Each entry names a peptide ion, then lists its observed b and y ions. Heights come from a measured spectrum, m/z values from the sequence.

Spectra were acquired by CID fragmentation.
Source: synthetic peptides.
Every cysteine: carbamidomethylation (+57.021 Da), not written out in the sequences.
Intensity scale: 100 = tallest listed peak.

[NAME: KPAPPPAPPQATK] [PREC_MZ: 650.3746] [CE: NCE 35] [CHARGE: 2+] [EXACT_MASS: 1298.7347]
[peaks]
{226.155, 6} "b2",{248.160, 2} "y2",{294.679, 1} "b6(2+)",{297.192, 10} "b3",{319.198, 2} "y3",{321.184, 1} "y6(2+)",{330.197, 1} "b7(2+)",{356.703, 1} "y7(2+)",{378.724, 1} "b8(2+)",{394.245, 3} "b4"
{405.229, 4} "y8(2+)",{427.250, 1} "b9(2+)",{447.256, 1} "y4",{453.756, 22} "y9(2+)",{491.279, 3} "b10(2+)",{491.298, 3} "b5",{502.282, 93} "y10(2+)",{526.798, 3} "b11(2+)",{537.801, 4} "y11(2+)",{544.309, 8} "y5"
{577.322, 6} "b12(2+)",{586.327, 7} "y12(2+)",{588.350, 2} "b6",{641.362, 100} "y6",{659.388, 7} "b7",{712.399, 1} "y7",{756.440, 2} "b8",{809.452, 15} "y8",{853.493, 1} "b9",{906.504, 20} "y9"
{981.552, 4} "b10",{1003.557, 64} "y10",{1052.589, 6} "b11",{1074.594, 21} "y11",{1153.636, 4} "b12",{1171.647, 4} "y12"

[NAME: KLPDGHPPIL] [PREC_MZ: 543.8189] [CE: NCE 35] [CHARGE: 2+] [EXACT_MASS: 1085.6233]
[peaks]
{242.186, 16} "b2",{245.186, 2} "y2",{256.147, 1} "b5(2+)",{288.679, 1} "y5(2+)",{317.190, 1} "y6(2+)",{339.239, 1} "b3",{342.239, 4} "y3",{373.203, 1} "b7(2+)",{421.730, 7} "b8(2+)",{423.229, 18} "y8(2+)"
{439.292, 80} "y4",{454.266, 9} "b4",{478.272, 56} "b9(2+)",{479.771, 10} "y9(2+)",{511.287, 2} "b5",{576.350, 1} "y5",{633.372, 12} "y6",{648.346, 55} "b6",{745.399, 3} "b7",{748.399, 2} "y7"
{842.452, 3} "b8",{845.452, 100} "y8",{955.536, 1} "b9",{958.536, 15} "y9"

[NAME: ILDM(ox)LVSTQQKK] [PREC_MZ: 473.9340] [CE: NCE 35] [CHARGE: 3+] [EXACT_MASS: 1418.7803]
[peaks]
{147.113, 1} "y1",{202.137, 1} "y3(2+)",{227.175, 6} "b2",{266.166, 1} "y4(2+)",{275.208, 1} "y2",{316.690, 1} "y5(2+)",{342.202, 1} "b3",{360.206, 1} "y6(2+)",{403.266, 1} "y3",{409.740, 1} "y7(2+)"
{466.282, 1} "y8(2+)",{489.238, 1} "b4",{531.325, 1} "y4",{539.800, 3} "y9(2+)",{597.313, 100} "y10(2+)",{602.322, 1} "b5",{632.373, 1} "y5",{653.855, 25} "y11(2+)",{701.390, 1} "b6",{719.405, 2} "y6"
{788.422, 1} "b7",{818.473, 1} "y7",{889.470, 1} "b8",{931.557, 1} "y8",{1145.587, 1} "b10"

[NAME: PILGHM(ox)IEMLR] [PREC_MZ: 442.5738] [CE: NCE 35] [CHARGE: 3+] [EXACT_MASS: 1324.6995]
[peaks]
{175.119, 3} "y1",{211.144, 12} "b2",{259.658, 6} "b5(2+)",{288.203, 2} "y2",{324.228, 2} "b3",{331.189, 1} "y5(2+)",{333.176, 13} "b6(2+)",{381.250, 1} "b4",{389.718, 5} "b7(2+)",{404.706, 11} "y6(2+)"
{419.243, 7} "y3",{454.239, 2} "b8(2+)",{473.236, 17} "y7(2+)",{501.747, 13} "y8(2+)",{518.309, 8} "b5",{548.286, 16} "y4",{558.289, 100} "y9(2+)",{576.301, 1} "b10(2+)",{614.831, 33} "y10(2+)",{661.370, 13} "y5"
{665.344, 2} "b6",{778.428, 1} "b7",{808.406, 4} "y6",{907.471, 1} "b8",{945.464, 1} "y7",{1002.486, 1} "y8",{1038.511, 1} "b9",{1115.570, 1} "y9"

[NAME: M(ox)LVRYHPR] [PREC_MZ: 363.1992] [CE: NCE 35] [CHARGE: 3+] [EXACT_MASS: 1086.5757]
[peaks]
{175.119, 30} "y1",{205.119, 2} "y3(2+)",{258.652, 7} "b4(2+)",{261.127, 19} "b2",{272.172, 62} "y2",{286.651, 8} "y4(2+)",{340.183, 23} "b5(2+)",{360.195, 1} "b3",{364.701, 1} "y5(2+)",{408.713, 25} "b6(2+)"
{409.231, 17} "y3",{414.235, 100} "y6(2+)",{457.239, 46} "b7(2+)",{470.777, 76} "y7(2+)",{516.296, 11} "b4",{572.294, 4} "y4",{679.360, 2} "b5",{816.419, 1} "b6",{827.464, 1} "y6"

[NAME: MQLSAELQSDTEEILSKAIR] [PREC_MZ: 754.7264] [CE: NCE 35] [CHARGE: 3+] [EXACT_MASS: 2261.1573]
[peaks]
{244.171, 1} "y4(2+)",{260.106, 14} "b2",{288.203, 1} "y2",{344.229, 1} "y6(2+)",{359.240, 1} "y3",{373.190, 9} "b3",{460.222, 2} "b4",{465.293, 1} "y8(2+)",{487.335, 1} "y4",{531.260, 2} "b5"
{574.367, 1} "y5",{580.338, 1} "y10(2+)",{637.851, 3} "y11(2+)",{660.302, 2} "b6",{681.367, 8} "y12(2+)",{687.451, 1} "y6",{745.396, 12} "y13(2+)",{773.386, 1} "b7",{800.535, 1} "y7",{801.938, 20} "y14(2+)"
{866.460, 29} "y15(2+)",{901.978, 32} "y16(2+)",{929.578, 1} "y8",{945.494, 100} "y17(2+)",{952.469, 1} "b17(2+)",{987.988, 1} "b18(2+)",{988.477, 1} "b9",{1058.620, 3} "y9",{1103.504, 1} "b10",{1159.668, 1} "y10"
{1204.551, 1} "b11",{1274.695, 1} "y11",{1333.594, 1} "b12",{1361.727, 1} "y12",{1462.637, 1} "b13",{1489.786, 1} "y13",{1602.870, 1} "y14"

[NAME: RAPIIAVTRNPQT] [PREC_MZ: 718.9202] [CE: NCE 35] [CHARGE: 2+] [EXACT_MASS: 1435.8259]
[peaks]
{228.146, 5} "b2",{248.124, 1} "y2",{311.705, 1} "b6(2+)",{325.198, 1} "b3",{345.177, 12} "y3",{361.240, 1} "b7(2+)",{408.222, 1} "y7(2+)",{411.763, 4} "b8(2+)",{438.282, 8} "b4",{459.220, 6} "y4"
{489.814, 69} "b9(2+)",{500.283, 1} "y9(2+)",{546.835, 100} "b10(2+)",{551.366, 17} "b5",{595.362, 7} "b11(2+)",{605.351, 6} "y11(2+)",{615.321, 7} "y5",{622.404, 23} "b6",{640.870, 2} "y12(2+)",{659.391, 72} "b12(2+)"
{721.472, 12} "b7",{815.437, 11} "y7",{822.520, 13} "b8",{886.474, 21} "y8",{978.621, 11} "b9",{999.558, 17} "y9",{1092.664, 1} "b10",{1112.642, 2} "y10",{1189.716, 1} "b11",{1209.695, 59} "y11"
{1280.732, 33} "y12",{1317.775, 1} "b12"

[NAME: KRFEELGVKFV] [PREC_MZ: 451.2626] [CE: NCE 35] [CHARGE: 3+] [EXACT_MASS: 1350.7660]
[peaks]
{143.105, 1} "b2(2+)",{197.128, 2} "y3(2+)",{216.640, 1} "b3(2+)",{246.663, 1} "y4(2+)",{265.155, 31} "y2",{275.173, 3} "y5(2+)",{281.161, 5} "b4(2+)",{285.203, 11} "b2",{331.715, 16} "y6(2+)",{345.682, 19} "b5(2+)"
{396.237, 4} "y7(2+)",{402.224, 51} "b6(2+)",{430.735, 20} "b7(2+)",{432.272, 28} "b3",{480.269, 15} "b8(2+)",{492.318, 14} "y4",{534.292, 2} "y9(2+)",{549.340, 100} "y5",{612.343, 12} "y10(2+)",{617.851, 40} "b10(2+)"
{662.424, 19} "y6",{690.357, 14} "b5",{791.466, 3} "y7",{803.441, 4} "b6",{860.462, 2} "b7",{920.509, 1} "y8",{959.531, 22} "b8",{1067.577, 1} "y9",{1087.626, 1} "b9"

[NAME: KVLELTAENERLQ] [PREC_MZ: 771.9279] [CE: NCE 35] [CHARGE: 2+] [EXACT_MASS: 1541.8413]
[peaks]
{228.171, 1} "b2",{260.160, 2} "y2",{341.255, 5} "b3",{378.237, 1} "b7(2+)",{416.262, 12} "y3",{430.217, 1} "y7(2+)",{470.297, 8} "b4",{480.741, 1} "y8(2+)",{537.283, 3} "y9(2+)",{545.304, 11} "y4"
{564.301, 1} "b10(2+)",{583.381, 21} "b5",{642.351, 37} "b11(2+)",{658.346, 3} "y11(2+)",{659.347, 35} "y5",{684.429, 26} "b6",{698.893, 70} "b12(2+)",{707.880, 7} "y12(2+)",{755.466, 21} "b7",{788.390, 37} "y6"
{859.427, 57} "y7",{884.509, 16} "b8",{960.474, 100} "y8",{998.552, 4} "b9",{1073.559, 60} "y9",{1127.594, 8} "b10",{1202.601, 32} "y10",{1283.695, 4} "b11",{1315.685, 40} "y11",{1396.779, 5} "b12"
{1414.754, 15} "y12"

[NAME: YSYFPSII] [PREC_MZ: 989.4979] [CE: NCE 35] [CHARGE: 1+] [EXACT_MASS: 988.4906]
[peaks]
{332.218, 2} "y3",{414.166, 2} "b3",{429.271, 100} "y4",{561.234, 9} "b4",{576.339, 21} "y5",{658.287, 5} "b5",{739.403, 10} "y6",{745.319, 11} "b6",{858.403, 54} "b7"

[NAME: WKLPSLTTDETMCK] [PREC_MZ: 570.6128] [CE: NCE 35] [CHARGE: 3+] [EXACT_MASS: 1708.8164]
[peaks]
{214.636, 1} "b3(2+)",{263.163, 1} "b4(2+)",{270.119, 6} "y4(2+)",{306.679, 1} "b5(2+)",{307.143, 18} "y2",{315.182, 14} "b2",{334.641, 3} "y5(2+)",{363.221, 10} "b6(2+)",{392.154, 10} "y6(2+)",{413.745, 50} "b7(2+)"
{428.266, 11} "b3",{438.184, 34} "y3",{442.678, 46} "y7(2+)",{464.269, 26} "b8(2+)",{493.202, 61} "y8(2+)",{521.782, 57} "b9(2+)",{525.318, 9} "b4",{539.232, 56} "y4",{586.303, 23} "b10(2+)",{593.260, 3} "y10(2+)"
{612.350, 10} "b5",{636.827, 25} "b11(2+)",{641.786, 11} "y11(2+)",{668.274, 43} "y5",{698.328, 35} "y12(2+)",{702.347, 15} "b12(2+)",{725.434, 50} "b6",{762.376, 16} "y13(2+)",{782.363, 21} "b13(2+)",{783.301, 100} "y6"
{826.482, 28} "b7",{884.349, 54} "y7",{927.530, 6} "b8",{985.396, 16} "y8",{1042.557, 2} "b9",{1098.481, 1} "y9",{1171.599, 1} "b10",{1185.513, 1} "y10",{1272.647, 1} "b11"